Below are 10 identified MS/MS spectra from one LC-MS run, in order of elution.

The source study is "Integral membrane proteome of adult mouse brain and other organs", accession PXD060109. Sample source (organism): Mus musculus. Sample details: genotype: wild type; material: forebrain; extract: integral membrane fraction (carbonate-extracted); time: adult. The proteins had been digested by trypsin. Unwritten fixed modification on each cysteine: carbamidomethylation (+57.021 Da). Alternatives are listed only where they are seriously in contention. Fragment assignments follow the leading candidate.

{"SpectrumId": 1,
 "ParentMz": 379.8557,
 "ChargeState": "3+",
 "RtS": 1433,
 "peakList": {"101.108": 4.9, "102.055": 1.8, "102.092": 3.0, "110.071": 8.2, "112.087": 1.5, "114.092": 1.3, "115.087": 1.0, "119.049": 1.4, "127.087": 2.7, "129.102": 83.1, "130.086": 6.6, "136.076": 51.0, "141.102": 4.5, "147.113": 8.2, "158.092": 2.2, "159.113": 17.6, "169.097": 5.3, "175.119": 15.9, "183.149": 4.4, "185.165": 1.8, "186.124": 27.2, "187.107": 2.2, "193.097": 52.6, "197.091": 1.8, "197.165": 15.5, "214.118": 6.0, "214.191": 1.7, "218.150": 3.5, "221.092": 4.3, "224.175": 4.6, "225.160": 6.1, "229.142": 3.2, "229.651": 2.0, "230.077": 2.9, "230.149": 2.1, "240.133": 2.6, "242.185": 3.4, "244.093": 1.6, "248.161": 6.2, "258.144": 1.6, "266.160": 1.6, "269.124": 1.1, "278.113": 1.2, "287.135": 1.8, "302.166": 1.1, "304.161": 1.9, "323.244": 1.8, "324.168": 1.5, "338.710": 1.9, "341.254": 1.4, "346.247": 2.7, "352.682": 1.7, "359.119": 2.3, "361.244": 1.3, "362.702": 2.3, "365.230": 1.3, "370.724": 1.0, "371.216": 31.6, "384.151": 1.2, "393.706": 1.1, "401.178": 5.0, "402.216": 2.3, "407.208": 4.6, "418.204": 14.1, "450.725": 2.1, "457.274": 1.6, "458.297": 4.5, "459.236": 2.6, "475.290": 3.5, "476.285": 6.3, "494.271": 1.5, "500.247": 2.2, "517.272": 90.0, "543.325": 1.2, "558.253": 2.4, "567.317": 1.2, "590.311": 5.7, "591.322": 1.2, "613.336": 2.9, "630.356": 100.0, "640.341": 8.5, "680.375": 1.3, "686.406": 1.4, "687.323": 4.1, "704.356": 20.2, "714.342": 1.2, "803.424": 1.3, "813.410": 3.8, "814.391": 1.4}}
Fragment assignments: immonium K 101.108, immonium E 102.055, y(1)-18 129.102, y(1)-17 130.086, immonium Y 136.076, y(1) 147.113, a(2) 193.097, y(2) 218.150, b(2) 221.092, y(4)-18^2+ 229.142, y(3) 346.247, y(6)^2+ 352.682, int. NDE 359.119, y(7)-17^2+ 393.706, y(7)^2+ 402.216, y(8)-17^2+ 450.725, y(4)-18 457.274, y(8)^2+ 459.236, y(4) 475.290, y(5) 590.311, y(6)-17 687.323, y(6) 704.356, y(7) 803.424
Ranking:
* GYNVNDEKAK (99%)
Calculated monoisotopic mass: 1136.5462 Da | Stretches of unproven order: G1-Y2

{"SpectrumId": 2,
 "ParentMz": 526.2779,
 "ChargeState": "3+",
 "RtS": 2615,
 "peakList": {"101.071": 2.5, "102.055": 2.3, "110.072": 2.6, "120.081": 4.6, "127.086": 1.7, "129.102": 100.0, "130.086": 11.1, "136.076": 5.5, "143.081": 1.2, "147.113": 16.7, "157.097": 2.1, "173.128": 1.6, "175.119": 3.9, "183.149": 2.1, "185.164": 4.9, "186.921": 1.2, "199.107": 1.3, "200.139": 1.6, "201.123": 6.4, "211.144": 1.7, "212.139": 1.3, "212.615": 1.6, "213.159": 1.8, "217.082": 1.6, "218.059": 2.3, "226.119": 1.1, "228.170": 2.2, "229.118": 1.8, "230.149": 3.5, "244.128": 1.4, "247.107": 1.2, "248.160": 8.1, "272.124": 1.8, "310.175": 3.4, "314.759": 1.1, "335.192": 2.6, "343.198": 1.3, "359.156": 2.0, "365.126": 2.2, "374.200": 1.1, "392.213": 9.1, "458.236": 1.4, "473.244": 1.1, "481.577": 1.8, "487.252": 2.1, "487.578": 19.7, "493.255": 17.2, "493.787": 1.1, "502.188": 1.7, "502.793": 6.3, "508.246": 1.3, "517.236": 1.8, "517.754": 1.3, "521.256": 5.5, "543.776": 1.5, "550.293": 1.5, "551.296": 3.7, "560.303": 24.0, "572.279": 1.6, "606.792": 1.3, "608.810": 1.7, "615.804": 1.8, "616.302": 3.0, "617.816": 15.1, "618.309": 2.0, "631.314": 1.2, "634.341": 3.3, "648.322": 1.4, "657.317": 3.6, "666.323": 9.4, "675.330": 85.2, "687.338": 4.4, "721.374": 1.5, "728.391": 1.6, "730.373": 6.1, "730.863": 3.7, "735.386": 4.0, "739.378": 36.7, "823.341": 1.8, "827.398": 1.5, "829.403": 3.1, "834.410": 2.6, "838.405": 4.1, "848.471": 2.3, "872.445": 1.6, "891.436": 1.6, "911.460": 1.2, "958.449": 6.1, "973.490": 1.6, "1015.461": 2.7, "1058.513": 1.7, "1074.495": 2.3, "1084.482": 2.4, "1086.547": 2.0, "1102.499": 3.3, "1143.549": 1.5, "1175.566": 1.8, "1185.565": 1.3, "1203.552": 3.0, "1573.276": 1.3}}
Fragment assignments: immonium E 102.055, y(1)-18 129.102, y(1)-17 130.086, y(1) 147.113, b(2)-17 211.144, b(2) 228.170, y(2)-18 230.149, int. KD 244.128, y(2) 248.160, y(3) 335.192, b(3) 343.198, int. KDD 359.156, y(4)-18 374.200, y(4) 392.213, y(13)^3+ 493.255, y(9)-18^2+ 493.787, int. DDDR 502.188, y(9)^2+ 502.793, y(5) 521.256, y(10)-18^2+ 551.296, y(10)^2+ 560.303, y(11)-18^2+ 608.810, y(11)^2+ 617.816, y(6) 634.341, y(12)-18^2+ 666.323, y(12)^2+ 675.330, y(13)-18^2+ 730.373, y(13)-17^2+ 730.863, y(7) 735.386, y(13)^2+ 739.378, y(8) 848.471
Ranking:
* VKDDDRITLEGSTK (99%)
Calculated monoisotopic mass: 1575.8104 Da | Stretches of unproven order: none

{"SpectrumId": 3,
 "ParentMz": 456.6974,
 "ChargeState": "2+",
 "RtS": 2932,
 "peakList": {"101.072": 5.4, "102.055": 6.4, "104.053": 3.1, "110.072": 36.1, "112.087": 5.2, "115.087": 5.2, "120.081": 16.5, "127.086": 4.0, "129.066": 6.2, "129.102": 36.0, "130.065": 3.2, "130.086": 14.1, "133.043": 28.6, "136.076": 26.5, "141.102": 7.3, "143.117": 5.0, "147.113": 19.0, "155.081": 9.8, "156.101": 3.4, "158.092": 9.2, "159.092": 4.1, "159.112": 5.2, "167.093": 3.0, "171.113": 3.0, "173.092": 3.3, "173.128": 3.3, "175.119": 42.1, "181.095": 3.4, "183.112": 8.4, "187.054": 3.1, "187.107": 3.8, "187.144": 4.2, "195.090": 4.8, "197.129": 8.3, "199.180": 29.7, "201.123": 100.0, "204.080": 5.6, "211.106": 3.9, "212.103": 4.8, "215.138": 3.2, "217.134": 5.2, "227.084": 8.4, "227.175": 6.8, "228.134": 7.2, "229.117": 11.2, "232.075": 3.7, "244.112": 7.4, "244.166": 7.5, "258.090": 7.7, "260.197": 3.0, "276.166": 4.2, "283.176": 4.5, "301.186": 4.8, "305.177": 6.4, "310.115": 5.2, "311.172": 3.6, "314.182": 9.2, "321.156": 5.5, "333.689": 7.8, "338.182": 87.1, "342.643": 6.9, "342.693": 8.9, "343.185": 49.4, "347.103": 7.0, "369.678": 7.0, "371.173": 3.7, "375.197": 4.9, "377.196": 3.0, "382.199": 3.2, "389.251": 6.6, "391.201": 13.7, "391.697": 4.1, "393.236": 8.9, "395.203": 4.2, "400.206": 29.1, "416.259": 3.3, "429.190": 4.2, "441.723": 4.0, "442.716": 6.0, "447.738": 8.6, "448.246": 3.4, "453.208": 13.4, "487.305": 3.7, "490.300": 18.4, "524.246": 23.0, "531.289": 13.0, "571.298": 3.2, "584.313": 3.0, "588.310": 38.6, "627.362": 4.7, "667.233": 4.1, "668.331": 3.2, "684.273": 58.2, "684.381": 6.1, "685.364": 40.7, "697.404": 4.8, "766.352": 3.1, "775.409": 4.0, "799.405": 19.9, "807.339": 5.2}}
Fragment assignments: immonium R-17 112.087, immonium C(cam) 133.043, immonium Y 136.076, y(1)-17 158.092, y(1) 175.119, a(2) 201.123, b(2)-18 211.106, b(2) 229.117, y(2)-17 321.156, y(2) 338.182, y(5)^2+ 342.643, int. CAD 347.103, y(3) 453.208, y(4) 524.246, y(5) 684.273
Ranking:
* DLCADYR (99%)
Calculated monoisotopic mass: 911.3807 Da | Stretches of unproven order: D1-L2

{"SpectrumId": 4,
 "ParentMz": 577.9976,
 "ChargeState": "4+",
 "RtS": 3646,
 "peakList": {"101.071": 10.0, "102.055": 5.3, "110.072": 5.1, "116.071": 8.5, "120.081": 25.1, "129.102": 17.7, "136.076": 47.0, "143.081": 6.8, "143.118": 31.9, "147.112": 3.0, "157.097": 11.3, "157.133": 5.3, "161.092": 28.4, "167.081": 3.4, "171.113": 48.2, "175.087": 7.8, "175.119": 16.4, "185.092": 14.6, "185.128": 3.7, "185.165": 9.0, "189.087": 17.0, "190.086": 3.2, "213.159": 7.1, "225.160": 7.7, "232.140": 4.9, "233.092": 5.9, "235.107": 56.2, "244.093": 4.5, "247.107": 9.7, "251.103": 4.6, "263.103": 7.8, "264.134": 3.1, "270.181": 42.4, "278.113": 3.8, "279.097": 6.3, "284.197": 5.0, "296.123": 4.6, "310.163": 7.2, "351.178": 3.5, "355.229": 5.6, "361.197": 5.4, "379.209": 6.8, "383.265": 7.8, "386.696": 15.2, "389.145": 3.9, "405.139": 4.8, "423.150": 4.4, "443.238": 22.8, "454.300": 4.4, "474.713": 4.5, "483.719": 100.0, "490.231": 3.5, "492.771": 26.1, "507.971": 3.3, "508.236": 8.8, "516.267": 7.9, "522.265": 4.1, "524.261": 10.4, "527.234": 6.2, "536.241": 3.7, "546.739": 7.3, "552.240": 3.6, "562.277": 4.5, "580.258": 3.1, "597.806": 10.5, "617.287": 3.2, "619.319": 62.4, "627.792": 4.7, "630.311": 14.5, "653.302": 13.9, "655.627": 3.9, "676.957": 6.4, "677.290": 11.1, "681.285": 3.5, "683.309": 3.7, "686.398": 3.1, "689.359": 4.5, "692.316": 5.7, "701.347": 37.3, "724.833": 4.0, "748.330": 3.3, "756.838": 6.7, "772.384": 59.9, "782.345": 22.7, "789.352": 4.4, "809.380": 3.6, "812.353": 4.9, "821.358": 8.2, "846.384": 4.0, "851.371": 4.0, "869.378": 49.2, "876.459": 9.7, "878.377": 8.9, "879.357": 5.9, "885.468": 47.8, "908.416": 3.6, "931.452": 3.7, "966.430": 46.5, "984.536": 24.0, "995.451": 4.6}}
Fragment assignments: immonium Q 101.071, immonium E 102.055, immonium F 120.081, immonium Y 136.076, y(1) 175.119, a(2) 235.107, b(2) 263.103, y(4) 552.240, y(9)^2+ 562.277, y(5)-64 617.287, y(10)^2+ 627.792, y(5) 681.285, y(11)-18^2+ 683.309, y(11)^2+ 692.316, y(12)-64^2+ 724.833, y(12)-17^2+ 748.330, y(12)^2+ 756.838, y(6) 809.380, y(13)-18^2+ 812.353, y(13)^2+ 821.358, y(14)-64^2+ 846.384, y(14)-18^2+ 869.378, y(14)^2+ 878.377, b(14)^2+ 879.357, y(8)-64 931.452, y(8) 995.451
Ranking:
* DFQYNEEEMKADKEEM[Oxidation]TR (99%)
Calculated monoisotopic mass: 2307.9624 Da | Stretches of unproven order: D1-F2, Q3-Y4, A11-D12, E15-T17
Probably mixed in: AVVLAANHFGR (2+, m/z 577.82): b(2) 171.113, y(2) 232.140, b(3) 270.181, y(3) 379.209, b(4) 383.265, b(5) 454.300, y(4) 516.267, y(5) 630.311, y(6) 701.347, y(7) 772.384, y(8) 885.468, y(9) 984.536

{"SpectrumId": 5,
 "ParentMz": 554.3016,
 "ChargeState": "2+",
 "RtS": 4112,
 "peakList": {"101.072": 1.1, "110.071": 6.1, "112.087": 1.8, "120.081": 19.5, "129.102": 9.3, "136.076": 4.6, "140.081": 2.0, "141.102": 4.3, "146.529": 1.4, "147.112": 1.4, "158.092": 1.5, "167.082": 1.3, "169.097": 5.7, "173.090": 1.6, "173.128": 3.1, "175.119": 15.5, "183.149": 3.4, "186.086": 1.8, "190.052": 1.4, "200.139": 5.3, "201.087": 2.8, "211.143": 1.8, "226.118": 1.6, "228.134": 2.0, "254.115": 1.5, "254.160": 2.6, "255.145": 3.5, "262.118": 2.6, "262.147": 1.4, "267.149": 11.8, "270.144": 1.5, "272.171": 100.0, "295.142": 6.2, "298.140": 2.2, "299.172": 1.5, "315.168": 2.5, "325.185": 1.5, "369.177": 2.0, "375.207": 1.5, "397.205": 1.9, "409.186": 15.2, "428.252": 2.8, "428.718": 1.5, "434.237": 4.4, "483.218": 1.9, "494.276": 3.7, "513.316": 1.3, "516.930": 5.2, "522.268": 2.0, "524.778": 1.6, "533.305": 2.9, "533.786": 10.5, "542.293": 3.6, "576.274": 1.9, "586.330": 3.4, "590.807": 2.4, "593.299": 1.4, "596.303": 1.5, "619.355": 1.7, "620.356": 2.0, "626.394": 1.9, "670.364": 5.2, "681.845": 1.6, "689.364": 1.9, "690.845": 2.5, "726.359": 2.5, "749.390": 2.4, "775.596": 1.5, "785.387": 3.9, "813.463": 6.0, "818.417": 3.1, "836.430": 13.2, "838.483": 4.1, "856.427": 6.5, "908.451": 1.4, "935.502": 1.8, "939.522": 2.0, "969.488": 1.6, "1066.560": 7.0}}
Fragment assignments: immonium R-17 112.087, immonium F 120.081, y(1)-17 158.092, y(1) 175.119, int. AK 200.139, int. NI 228.134, y(2)-18 254.160, y(2)-17 255.145, int. FN 262.118, a(2) 267.149, y(2) 272.171, b(2) 295.142, int. NIA 299.172, int. AKD 315.168, b(3) 409.186, int. IAKD 428.252, a(4) 494.276, b(4) 522.268, b(5)-17 576.274, y(5) 586.330, b(5) 593.299, y(7) 813.463, b(7)-18 818.417, b(7) 836.430
Ranking:
* FFNIAKDPR (99%)
Calculated monoisotopic mass: 1106.5873 Da | Stretches of unproven order: K6-D7
Probably mixed in: IPAEANPLADHVSATR (3+, m/z 554.63): b(2) 211.143, y(4) 434.237, y(5) 533.305, b(6) 596.303, y(6) 670.364, y(7) 785.387, y(8) 856.427, y(10) 1066.560

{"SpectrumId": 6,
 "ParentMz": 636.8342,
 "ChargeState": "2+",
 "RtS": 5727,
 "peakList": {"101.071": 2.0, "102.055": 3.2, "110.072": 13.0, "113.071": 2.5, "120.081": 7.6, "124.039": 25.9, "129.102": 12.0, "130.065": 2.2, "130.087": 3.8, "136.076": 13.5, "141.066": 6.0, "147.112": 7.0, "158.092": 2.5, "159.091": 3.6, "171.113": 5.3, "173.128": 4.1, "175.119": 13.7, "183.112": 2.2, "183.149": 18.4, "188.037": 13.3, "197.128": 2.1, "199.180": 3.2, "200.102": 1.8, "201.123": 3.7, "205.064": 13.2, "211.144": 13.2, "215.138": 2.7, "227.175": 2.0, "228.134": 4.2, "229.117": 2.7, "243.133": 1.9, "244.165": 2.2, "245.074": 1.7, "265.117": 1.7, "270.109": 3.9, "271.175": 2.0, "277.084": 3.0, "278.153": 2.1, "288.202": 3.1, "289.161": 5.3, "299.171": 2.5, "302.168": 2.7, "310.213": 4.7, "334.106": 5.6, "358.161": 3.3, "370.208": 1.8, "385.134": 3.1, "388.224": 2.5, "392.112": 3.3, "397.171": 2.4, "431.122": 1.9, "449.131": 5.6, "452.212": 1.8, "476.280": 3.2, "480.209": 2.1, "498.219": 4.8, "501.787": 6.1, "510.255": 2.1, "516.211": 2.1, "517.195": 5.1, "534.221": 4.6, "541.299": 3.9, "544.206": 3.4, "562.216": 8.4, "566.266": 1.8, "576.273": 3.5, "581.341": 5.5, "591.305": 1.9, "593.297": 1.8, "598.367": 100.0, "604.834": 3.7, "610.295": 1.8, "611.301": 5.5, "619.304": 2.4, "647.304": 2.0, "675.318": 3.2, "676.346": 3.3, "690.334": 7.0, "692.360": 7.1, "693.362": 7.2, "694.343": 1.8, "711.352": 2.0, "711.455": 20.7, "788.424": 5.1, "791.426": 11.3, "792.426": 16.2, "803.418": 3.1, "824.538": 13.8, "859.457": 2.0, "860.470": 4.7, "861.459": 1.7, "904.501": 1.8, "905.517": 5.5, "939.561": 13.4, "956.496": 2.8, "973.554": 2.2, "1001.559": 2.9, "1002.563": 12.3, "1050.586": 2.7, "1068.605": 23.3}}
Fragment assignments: immonium E 102.055, b(2)-64 141.066, y(1)-17 158.092, y(1) 175.119, b(2) 205.064, b(3)-64 270.109, y(2) 289.161, int. PLV 310.213, b(3) 334.106, int. EDL 358.161, b(4)-64 385.134, int. M[Oxidation]ED 392.112, b(4)-18 431.122, b(4) 449.131, b(5)-64 498.219, a(5) 534.221, b(5)-18 544.206, b(5) 562.216, y(5)-17 581.341, y(5) 598.367, p-64^2+ 604.834, b(6)-64 611.301, y(6) 711.455, y(7) 824.538, y(8) 939.561, y(9)-18 1050.586, y(9) 1068.605
Ranking:
* GM[Oxidation]EDLIPLVNR (99%)
Calculated monoisotopic mass: 1271.6544 Da | Stretches of unproven order: G1-M2, P7-V9

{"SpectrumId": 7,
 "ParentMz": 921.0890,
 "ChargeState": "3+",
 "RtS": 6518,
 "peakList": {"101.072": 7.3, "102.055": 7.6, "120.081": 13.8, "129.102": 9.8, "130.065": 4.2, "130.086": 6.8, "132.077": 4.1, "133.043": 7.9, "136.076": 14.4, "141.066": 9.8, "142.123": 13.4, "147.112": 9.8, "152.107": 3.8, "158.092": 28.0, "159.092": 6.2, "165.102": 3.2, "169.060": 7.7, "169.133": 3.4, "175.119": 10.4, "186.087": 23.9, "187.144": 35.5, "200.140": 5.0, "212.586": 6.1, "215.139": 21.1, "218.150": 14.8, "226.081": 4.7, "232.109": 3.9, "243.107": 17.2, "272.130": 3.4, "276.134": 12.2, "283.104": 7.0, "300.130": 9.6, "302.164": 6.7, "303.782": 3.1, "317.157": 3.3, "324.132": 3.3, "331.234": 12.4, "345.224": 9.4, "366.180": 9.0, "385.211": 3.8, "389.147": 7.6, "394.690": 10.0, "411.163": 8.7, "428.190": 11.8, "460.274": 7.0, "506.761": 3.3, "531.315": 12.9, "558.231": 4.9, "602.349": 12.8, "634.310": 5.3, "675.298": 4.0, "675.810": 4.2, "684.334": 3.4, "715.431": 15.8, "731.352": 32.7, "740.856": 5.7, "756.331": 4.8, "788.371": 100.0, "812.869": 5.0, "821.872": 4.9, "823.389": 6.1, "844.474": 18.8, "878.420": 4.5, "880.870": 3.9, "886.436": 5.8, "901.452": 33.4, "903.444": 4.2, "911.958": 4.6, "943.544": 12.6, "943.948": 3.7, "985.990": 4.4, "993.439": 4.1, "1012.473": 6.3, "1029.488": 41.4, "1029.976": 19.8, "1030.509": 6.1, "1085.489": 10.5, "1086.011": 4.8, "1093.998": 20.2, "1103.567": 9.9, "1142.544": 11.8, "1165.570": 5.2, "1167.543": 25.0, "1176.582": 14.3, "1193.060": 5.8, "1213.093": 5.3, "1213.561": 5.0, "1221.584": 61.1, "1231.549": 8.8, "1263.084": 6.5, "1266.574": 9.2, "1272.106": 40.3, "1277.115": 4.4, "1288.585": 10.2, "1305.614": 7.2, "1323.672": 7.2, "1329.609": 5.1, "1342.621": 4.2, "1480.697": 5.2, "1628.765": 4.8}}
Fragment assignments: immonium Q 101.072, immonium E 102.055, immonium F 120.081, y(1)-18 129.102, y(1)-17 130.086, immonium C(cam) 133.043, immonium Y 136.076, y(1) 147.112, a(2) 158.092, b(2)-17 169.060, b(2) 186.087, y(2)-18 200.140, y(2) 218.150, b(3)-17 283.104, b(3) 300.130, y(3) 331.234, int. CVE 389.147, b(4)-17 411.163, b(4) 428.190, y(4) 460.274, y(5) 531.315, b(5)-17 558.231, y(6) 602.349, y(7) 715.431, y(8) 844.474, y(15)^2+ 886.436, y(9) 943.544, y(16)^2+ 943.948, y(18)^2+ 1029.488, y(19)-17^2+ 1085.489, y(19)^2+ 1093.998, y(10) 1103.567, y(20)^2+ 1167.543, y(21)^2+ 1231.549, y(22)^2+ 1288.585, y(12) 1323.672
Ranking:
* NANQFEGNDRYEGYCVELAAEIAK (99%)
Calculated monoisotopic mass: 2760.2450 Da | Stretches of unproven order: N1-A2, G7-N8, R10-E12, G13-Y14

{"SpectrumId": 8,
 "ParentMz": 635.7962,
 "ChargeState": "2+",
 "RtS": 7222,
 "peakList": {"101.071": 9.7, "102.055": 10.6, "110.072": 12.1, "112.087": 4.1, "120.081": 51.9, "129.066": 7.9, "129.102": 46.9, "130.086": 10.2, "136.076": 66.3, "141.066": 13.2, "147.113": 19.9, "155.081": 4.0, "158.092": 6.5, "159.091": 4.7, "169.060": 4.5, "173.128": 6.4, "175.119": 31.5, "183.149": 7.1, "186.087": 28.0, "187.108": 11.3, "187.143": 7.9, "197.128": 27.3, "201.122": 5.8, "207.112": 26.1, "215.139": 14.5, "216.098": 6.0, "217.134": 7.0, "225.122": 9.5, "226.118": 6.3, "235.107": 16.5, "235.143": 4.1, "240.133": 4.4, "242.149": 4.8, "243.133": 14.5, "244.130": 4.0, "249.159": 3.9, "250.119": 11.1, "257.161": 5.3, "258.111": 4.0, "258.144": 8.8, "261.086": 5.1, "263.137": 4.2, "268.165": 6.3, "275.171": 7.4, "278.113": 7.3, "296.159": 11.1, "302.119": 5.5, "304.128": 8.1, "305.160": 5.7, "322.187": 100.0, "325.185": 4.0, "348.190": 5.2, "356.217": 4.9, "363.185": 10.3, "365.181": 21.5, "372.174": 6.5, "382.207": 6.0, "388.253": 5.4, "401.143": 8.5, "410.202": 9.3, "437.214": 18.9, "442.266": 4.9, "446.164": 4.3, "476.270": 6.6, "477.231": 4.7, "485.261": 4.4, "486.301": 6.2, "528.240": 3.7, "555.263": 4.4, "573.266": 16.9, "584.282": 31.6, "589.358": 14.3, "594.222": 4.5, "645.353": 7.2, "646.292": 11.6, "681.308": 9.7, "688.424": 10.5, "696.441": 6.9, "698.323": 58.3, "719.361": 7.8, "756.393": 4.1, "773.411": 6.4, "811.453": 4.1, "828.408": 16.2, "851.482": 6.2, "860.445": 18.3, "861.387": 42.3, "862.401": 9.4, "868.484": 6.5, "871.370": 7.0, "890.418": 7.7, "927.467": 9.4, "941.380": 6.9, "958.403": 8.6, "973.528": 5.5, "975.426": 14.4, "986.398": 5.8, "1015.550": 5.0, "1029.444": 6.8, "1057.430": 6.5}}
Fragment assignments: immonium Q 101.071, immonium R-17 112.087, immonium F 120.081, immonium Y 136.076, y(1)-17 158.092, y(1) 175.119, int. AN 186.087, a(2) 197.128, b(2)-18 207.112, b(2) 225.122, int. NY-28 250.119, a(3) 268.165, int. NY 278.113, b(3) 296.159, y(2)-17 305.160, y(2) 322.187, a(4) 382.207, b(4) 410.202, y(3) 437.214, b(5) 573.266, y(4) 584.282, y(5) 698.323, y(6) 861.387, y(7)-17 958.403, y(7) 975.426, y(8)-17 1029.444
Ranking:
* [Gln->pyro-Glu]-QLANYNFDFR (99%)
Calculated monoisotopic mass: 1269.5778 Da | Stretches of unproven order: Q1-L2
Probably mixed in: AYLELEITLSQEQIQK (3+, m/z 636.01): y(1) 147.113, b(2) 235.107, y(2) 275.171, b(3) 348.190, y(3) 388.253, b(4) 477.231, y(5) 645.353, b(6) 719.361, y(6) 773.411, y(7) 860.445, y(8) 973.528

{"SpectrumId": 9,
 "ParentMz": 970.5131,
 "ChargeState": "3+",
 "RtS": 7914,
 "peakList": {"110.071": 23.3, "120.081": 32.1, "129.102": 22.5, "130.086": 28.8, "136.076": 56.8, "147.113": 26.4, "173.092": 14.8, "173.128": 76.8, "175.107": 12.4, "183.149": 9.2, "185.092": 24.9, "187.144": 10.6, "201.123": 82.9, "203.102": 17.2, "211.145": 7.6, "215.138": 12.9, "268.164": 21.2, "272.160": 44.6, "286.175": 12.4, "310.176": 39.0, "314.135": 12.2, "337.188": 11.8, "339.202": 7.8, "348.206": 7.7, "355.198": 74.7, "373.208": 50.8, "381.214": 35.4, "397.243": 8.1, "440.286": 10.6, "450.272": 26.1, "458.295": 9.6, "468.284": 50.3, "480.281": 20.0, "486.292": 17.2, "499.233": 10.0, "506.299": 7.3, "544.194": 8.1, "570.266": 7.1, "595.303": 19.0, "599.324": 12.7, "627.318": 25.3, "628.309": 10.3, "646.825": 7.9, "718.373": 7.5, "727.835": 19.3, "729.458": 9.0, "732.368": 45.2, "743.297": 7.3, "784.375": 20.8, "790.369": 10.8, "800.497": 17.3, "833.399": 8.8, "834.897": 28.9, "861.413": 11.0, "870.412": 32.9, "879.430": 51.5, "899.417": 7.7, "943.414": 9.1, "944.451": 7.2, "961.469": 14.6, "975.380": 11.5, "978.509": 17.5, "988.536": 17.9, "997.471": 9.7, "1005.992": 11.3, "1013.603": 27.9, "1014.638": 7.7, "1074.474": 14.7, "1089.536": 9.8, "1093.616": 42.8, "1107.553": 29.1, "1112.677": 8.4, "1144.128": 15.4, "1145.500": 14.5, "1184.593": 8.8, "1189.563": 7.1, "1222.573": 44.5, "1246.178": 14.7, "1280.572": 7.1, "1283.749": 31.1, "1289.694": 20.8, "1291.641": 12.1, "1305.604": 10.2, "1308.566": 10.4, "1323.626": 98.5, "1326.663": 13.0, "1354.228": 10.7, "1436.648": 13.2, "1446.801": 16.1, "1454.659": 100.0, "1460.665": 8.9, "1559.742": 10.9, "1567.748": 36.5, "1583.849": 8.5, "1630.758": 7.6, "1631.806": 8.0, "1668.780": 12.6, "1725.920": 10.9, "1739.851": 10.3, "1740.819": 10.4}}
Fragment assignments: immonium H 110.071, immonium F 120.081, immonium Y 136.076, a(2) 175.107, b(2)-18 185.092, b(2) 203.102, int. ATL-18 268.164, int. VAT 272.160, int. ATL 286.175, b(3)-18 314.135, b(12)^2+ 628.309, y(6) 729.458, b(14)^2+ 732.368, y(7) 800.497, b(16)-18^2+ 833.399, b(17)^2+ 899.417, y(18)^2+ 988.536, b(19)-17^2+ 997.471, b(19)^2+ 1005.992, y(9) 1013.603, y(20)^2+ 1093.616, y(10) 1112.677, y(21)^2+ 1144.128, b(11) 1184.593, y(23)^2+ 1246.178, y(12) 1283.749, y(24)^2+ 1289.694, b(13) 1326.663, y(25)^2+ 1354.228, y(13) 1446.801, y(14) 1583.849, y(16) 1725.920
Ranking:
* TTESGFTPLHIAAHYGNVNVATLLLNR (99%)
Calculated monoisotopic mass: 2908.5195 Da | Stretches of unproven order: G5-F6, P8-L9, H10-I11, G16-N17, T22-R27

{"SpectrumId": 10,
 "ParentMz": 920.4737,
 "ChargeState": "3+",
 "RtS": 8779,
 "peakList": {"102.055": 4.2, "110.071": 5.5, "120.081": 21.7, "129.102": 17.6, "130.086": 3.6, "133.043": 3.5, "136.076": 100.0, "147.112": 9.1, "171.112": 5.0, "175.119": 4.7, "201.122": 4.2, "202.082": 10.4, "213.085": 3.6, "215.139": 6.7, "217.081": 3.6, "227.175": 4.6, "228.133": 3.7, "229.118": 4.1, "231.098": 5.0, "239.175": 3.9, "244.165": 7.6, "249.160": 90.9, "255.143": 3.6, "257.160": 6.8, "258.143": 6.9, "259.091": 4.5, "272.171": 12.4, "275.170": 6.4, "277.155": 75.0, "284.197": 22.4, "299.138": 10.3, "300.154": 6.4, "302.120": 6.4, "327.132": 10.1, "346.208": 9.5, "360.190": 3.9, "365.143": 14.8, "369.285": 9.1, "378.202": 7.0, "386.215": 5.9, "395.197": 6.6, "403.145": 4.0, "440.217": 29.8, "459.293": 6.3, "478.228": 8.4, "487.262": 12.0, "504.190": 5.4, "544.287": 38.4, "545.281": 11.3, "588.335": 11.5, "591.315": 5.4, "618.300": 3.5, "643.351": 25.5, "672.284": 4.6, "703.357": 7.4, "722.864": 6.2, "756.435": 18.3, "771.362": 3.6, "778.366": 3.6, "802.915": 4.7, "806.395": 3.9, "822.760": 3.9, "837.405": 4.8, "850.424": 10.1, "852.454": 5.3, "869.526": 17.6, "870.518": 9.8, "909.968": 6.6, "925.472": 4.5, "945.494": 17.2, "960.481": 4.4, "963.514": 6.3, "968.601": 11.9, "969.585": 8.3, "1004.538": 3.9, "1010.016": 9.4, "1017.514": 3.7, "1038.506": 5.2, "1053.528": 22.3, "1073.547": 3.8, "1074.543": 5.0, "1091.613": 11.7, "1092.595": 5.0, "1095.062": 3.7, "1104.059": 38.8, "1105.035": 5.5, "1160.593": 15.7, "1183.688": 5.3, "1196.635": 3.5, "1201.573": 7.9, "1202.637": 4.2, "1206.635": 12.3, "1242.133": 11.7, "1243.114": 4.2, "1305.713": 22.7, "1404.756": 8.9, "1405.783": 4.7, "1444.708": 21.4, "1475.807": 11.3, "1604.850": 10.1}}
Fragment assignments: immonium E 102.055, immonium F 120.081, y(1)-18 129.102, y(1)-17 130.086, immonium Y 136.076, y(1) 147.112, int. AV 171.112, int. VE-28 201.122, int. LT 215.139, int. SE 217.081, int. VE 229.118, a(2) 249.160, y(2)-18 257.160, y(2)-17 258.143, y(2) 275.170, b(2) 277.155, int. YY-28 299.138, int. VEA 300.154, int. YY 327.132, y(3) 346.208, int. YLT-18 360.190, int. YLT 378.202, int. SEAD 403.145, b(3) 440.217, y(4) 459.293, y(5) 588.335, y(6) 703.357, y(14)^2+ 802.915, y(7) 850.424, y(15)^2+ 852.454, y(16)^2+ 909.968, y(17)^2+ 945.494, y(8) 963.514, y(18)^2+ 1010.016, y(19)^2+ 1053.528, y(9) 1091.613, y(20)-18^2+ 1095.062, y(20)^2+ 1104.059, y(21)^2+ 1160.593, y(10) 1206.635, y(22)^2+ 1242.133, b(22)^2+ 1243.114, y(11) 1305.713, y(12) 1404.756, y(13) 1475.807, y(14) 1604.850
Ranking:
* LYYLTSEADVEAVVDKLFDELAQK (99%)
Calculated monoisotopic mass: 2758.3953 Da | Stretches of unproven order: L1-Y2